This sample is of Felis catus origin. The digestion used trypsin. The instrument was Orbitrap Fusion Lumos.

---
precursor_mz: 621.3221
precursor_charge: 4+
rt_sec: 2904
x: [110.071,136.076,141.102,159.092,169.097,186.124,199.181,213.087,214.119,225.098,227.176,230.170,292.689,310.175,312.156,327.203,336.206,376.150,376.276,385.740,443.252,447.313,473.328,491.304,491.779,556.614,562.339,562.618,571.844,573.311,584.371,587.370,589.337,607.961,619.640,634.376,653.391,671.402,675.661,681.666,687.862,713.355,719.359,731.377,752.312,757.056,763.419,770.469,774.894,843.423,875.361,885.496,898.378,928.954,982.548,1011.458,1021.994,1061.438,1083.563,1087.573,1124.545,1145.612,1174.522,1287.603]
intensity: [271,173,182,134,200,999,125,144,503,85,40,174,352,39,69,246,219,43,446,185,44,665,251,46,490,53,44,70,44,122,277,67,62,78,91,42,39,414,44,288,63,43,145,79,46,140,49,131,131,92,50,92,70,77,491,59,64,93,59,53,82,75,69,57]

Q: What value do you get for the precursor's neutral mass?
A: 2481.259 Da, found by subtracting 1.00728 from the m/z and multiplying the difference by 4.

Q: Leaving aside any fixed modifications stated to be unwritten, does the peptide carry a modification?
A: Yes. Reportable: a TMT 6/10/11-plex tag on K20.

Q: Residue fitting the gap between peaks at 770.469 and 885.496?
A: The observed gap, 115.027, agrees with the residue mass of aspartate (D), 115.027.

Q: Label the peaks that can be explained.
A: y1 +K(tmt) (376.276), y2 +A (447.313), y3 +H (584.371), y3^2 (292.689), y4 +S (671.402), y4^2 (336.206), y5 +V (770.469), y5^2 (385.740), y6 +D (885.496), y6^2 (443.252), y7 +P (982.548), y7^2 (491.779), y8 +Y (1145.612), y8^2 (573.311), y10^2 +TQ (687.862), y11^2 +S (731.377), y12^2 +S (774.894), y13^2 +H (843.423), y13^3 (562.618), y15^2 +GN (928.954), y15^3 (619.640), y16^2 +W (1021.994), y16^3 (681.666), y17^3 +I (719.359), y18^3 +I (757.056), b2 +NV (214.119), b3 +I (327.203), y4-H2O (653.391), b3-NH3 (310.175), a2 (186.124), internal II-CO (199.181), internal PD (213.087), internal HS (225.098), internal II (227.176), internal PDV (312.156), internal YPD (376.150), Imm-H (110.071), Imm-Y (136.076), Imm-W (159.092), tag ion (230.170)

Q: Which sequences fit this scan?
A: NVIIWGNHSSTQYPDVSHAK(tmt) (confidence 0.99)

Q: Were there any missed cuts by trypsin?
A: It has none.

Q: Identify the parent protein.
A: Malate dehydrogenase, cytoplasmic (MDH1, Q7YRU4), residues 180 to 199.

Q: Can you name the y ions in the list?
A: y1, y2, y3, y4, y5, y6, y7, y8, y10, y11, y12, y13, y15, y16, y17 and y18.

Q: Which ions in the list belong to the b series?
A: b2 and b3.